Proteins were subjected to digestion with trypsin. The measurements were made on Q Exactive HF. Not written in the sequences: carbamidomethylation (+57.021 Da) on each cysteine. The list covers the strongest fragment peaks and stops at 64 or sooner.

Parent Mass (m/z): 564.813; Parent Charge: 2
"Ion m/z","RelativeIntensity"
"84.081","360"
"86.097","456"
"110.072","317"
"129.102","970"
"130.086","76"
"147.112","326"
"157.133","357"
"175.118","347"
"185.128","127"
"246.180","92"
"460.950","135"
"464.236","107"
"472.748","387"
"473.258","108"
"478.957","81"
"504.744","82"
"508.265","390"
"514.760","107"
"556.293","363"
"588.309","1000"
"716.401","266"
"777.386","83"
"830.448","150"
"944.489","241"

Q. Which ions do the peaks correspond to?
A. 175.118 y1+ +R; 588.309 y5+; 716.401 y6+ +K; 830.448 y7+ +N; 944.489 y8+ +N; 472.748 y8++; 508.265 y9++ +A; 185.128 b2+ +LA; 464.236 y8-NH3++; 157.133 a2+; 556.293 p-NH3++; 84.081 immonium K-NH3; 86.097 immonium L/I

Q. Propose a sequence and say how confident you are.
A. LANNKGNIER [90%]

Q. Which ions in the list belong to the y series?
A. y1, y5, y6, y7, y8 and y9.

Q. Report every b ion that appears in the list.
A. b2.